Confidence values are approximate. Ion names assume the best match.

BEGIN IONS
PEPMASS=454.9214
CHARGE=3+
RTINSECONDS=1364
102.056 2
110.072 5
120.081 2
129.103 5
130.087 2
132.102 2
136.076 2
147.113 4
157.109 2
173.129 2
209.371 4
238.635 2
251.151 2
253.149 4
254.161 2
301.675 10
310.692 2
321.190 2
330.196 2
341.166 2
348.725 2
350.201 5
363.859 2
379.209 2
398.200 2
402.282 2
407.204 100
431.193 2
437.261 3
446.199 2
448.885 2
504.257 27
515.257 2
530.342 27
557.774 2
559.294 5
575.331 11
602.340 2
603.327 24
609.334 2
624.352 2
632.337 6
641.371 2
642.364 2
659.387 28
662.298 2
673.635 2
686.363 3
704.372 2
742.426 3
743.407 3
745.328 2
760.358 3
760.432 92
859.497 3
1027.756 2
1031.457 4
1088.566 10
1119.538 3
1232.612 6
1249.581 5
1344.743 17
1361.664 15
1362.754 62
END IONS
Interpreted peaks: 147.113 [y1], 402.282 [y3], 530.342 [y4], 659.387 [y5], 330.196 [y5(2+)], 760.432 [y6], 859.497 [y7], 407.204 [b3], 504.257 [b4], 603.327 [b5], 704.372 [b6], 559.294 [b9(2+)], 129.103 [y1-18], 130.087 [y1-17], 641.371 [y5-18], 642.364 [y5-17], 321.190 [y5-18(2+)], 742.426 [y6-18], 743.407 [y6-17], 686.363 [b6-18], 379.209 [a3], 575.331 [a5], 1362.754 [prec], 515.257 [int TEQR], 102.056 [E immonium], 136.076 [Y immonium]
ID: RSYPVTEQRVK
Match probability: 99%
Competing matches: none
Formula: C59H99N19O18
Calculated monoisotopic mass: 1361.7415 Da
Precursor error: +0.6 ppm
Share of listed intensity explained: 75%
Bond coverage: 8 of 10
Protein: Cytoskeleton-associated protein 2-like (CKAP2L, Q8IYA6)
Species: Homo sapiens

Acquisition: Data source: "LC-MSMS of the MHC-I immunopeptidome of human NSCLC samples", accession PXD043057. Origin (species): Homo sapiens. Sample details: material: lung tumor tissue; clinical group: non-small cell lung carcinoma; extract: MHC class I immunoprecipitation (W6/32), eluted peptides. The peptides under study were measured in the absence of a protease digestion step. Run on orbitrap.